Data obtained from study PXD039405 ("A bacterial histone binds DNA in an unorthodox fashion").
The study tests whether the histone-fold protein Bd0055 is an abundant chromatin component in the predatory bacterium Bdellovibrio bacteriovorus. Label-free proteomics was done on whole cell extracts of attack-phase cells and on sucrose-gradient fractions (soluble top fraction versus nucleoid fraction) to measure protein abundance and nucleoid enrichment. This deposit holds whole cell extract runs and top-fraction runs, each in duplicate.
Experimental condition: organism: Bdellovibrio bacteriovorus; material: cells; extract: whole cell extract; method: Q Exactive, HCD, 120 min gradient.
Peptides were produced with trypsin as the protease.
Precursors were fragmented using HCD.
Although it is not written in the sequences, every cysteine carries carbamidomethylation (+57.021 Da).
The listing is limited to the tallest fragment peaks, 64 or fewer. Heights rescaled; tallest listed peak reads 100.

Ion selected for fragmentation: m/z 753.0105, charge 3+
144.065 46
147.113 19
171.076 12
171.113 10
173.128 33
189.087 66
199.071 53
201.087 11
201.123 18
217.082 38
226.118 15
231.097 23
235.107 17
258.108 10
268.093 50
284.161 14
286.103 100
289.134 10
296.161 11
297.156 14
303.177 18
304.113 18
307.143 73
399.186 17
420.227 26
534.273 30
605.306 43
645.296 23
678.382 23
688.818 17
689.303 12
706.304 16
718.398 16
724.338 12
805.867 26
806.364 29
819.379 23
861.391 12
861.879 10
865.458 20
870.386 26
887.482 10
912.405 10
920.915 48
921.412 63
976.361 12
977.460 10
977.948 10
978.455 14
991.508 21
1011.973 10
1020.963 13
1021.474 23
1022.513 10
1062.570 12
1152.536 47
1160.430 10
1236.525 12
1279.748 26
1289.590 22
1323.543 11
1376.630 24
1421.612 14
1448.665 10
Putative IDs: {"DTSLTEYASHGDDFLANLCK": "near certain, 99%"}
Modified residues: only the fixed ones
Chemical formula: C96H145N25O36S
Error: +4.1 ppm
Share of listed intensity explained: 68%
Bonds covered: 16 of 19
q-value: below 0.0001
Source protein: Cell division inhibitor SULA (sulA, Q6ML18)
Taxon: Bdellovibrio bacteriovorus
Precursor neutral mass: 2256.010 Da
Residues the ladder does not order: D1-T2, G11-D13
Fragment annotation: 147.11 [y_1]; 173.13 [int. SL-CO]; 189.09 [a_2]; 199.07 [b_2-H2O]; 201.12 [int. SL]; 217.08 [b_2]; 231.10 [int. TE]; 235.11 [int. YA]; 286.10 [b_3-H2O]; 289.13 [y_2-H2O]; 304.11 [b_3]; 307.14 [y_2]; 399.19 [b_4-H2O]; 420.23 [y_3]; 534.27 [y_4]; 605.31 [y_5]; 645.30 [y_11++]; 688.82 [y_12++]; 718.40 [y_6]; 724.34 [y_13++]; 805.87 [y_14++]; 806.36 [y_14++ isotope]; 861.39 [y_15-H2O++]; 861.88 [y_15-NH3++]; 865.46 [y_7]; 870.39 [y_15++]; 912.41 [y_16-NH3++]; 920.92 [y_16++]; 921.41 [y_16++ isotope]; 977.46 [y_17++]; 1011.97 [y_18-H2O++]; 1020.96 [y_18++]; 1152.54 [y_10]; 1289.59 [y_11]; 1376.63 [y_12]